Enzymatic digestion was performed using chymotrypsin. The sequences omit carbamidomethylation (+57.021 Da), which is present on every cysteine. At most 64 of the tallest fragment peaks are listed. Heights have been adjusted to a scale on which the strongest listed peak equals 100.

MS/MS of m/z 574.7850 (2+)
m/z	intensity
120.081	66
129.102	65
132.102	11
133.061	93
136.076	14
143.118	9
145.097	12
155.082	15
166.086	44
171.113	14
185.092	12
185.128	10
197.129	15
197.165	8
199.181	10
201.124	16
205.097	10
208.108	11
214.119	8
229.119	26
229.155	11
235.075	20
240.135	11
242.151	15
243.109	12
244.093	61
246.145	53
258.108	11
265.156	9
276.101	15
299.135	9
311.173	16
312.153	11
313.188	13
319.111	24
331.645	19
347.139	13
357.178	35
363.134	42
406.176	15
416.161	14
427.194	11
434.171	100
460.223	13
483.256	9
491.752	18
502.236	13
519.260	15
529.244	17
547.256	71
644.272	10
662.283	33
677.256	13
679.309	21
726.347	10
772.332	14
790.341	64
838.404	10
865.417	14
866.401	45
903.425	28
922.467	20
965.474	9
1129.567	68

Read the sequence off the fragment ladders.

From precursor m/z 574.7850 and charge 2+, the neutral mass comes to 1147.555 Da.

b series, read from the N-terminus, starting from a proton (1.007):
b2 235.075: +234.068 = a gap that may be M(+15.99) + S (this step gives no order)
b3 363.134: +128.059 = Q
b4 434.171: +71.037 = A
b5 547.256: +113.085 = L/I
b6 662.283: +115.027 = D
b7 790.341: +128.058 = Q
b8 903.425: +113.084 = L/I
Last b -> MH+ - H2O (whole peptide): 227.13 = a gap that may be A + R, or L/I + N, or Q + V (this step gives no order)

The steps fix (234.068 Da)QALDQL(227.13 Da), where a mass stands for residues that they leave open. Each L may be isoleucine.

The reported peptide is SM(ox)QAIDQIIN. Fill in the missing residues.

234.068: SM(ox), 234.067 by calculation
227.13: IN, 227.127 by calculation
Calculated mass 1147.554 Da; observed 1147.555 Da.

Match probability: 99%
Matched peaks: y1 (133.061), y2-NH3 (229.119), b2 (235.075), y2 (246.145), b3-CH4SO (299.135), internal QAI (313.188), internal M(ox)QA (347.139), internal IDQ (357.178), b3 (363.134), a4 (406.176), b4-H2O (416.161), b4 (434.171), internal M(ox)QAI (460.223), b5-CH4SO (483.256), a5 (519.260), b5-H2O (529.244), b5 (547.256), b6-H2O (644.272), b6 (662.283), b7-CH4SO (726.347), b7-H2O (772.332), b7 (790.341), b8 (903.425)